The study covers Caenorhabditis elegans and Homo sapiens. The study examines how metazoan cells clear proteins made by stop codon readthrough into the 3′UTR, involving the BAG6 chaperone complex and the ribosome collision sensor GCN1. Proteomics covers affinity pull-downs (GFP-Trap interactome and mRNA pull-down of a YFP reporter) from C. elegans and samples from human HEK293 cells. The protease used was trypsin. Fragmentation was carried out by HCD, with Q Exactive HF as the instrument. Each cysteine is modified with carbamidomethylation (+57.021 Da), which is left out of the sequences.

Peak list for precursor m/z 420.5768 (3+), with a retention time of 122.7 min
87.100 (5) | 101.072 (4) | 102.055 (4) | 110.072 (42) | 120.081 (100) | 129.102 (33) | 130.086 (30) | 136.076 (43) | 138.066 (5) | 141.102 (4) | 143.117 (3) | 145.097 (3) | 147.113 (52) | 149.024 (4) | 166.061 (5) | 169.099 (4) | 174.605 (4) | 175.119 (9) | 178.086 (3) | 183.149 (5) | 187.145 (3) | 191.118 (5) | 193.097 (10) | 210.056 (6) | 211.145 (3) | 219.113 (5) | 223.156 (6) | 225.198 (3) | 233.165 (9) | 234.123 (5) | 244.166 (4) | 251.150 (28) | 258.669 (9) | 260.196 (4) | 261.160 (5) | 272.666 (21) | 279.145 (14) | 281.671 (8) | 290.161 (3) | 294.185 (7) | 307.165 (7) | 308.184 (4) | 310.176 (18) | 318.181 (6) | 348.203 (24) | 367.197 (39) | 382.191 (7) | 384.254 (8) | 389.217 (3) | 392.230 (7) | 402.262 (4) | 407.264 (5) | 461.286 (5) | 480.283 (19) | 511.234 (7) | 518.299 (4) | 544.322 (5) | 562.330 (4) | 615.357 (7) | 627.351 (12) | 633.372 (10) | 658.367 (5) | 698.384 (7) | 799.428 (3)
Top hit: PIHLTAFLGYK (confidence 99%)
Calculated mass: 1258.7074 Da; Backbone bonds with an ion: 9 of 10; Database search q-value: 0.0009; Protein: Large ribosomal subunit protein uL3 (rpl-3, P50880); Position in protein: 40-50
Fragment assignments: 110.072: H immonium; 120.081: F immonium; 129.102: y_1-H2O; 130.086: y_1-NH3; 136.076: Y immonium; 147.113: y_1; 174.605: b_3++; 183.149: a_2; 191.118: internal-AF-CO; 211.145: b_2; 219.113: internal-AF; 223.156: internal-IH-CO; 233.165: internal-FL-CO; 251.150: internal-IH; 261.160: internal-FL; 272.666: b_5-H2O++; 281.671: b_5++; 308.184: b_6-H2O++; 310.176: y_2; 318.181: internal-FLG; 348.203: b_3; 367.197: y_3; 389.217: internal-AFLG; 461.286: b_4; 480.283: y_4; 544.322: b_5-H2O; 562.330: b_5; 615.357: b_6-H2O; 627.351: y_5; 633.372: b_6; 698.384: y_6; 799.428: y_7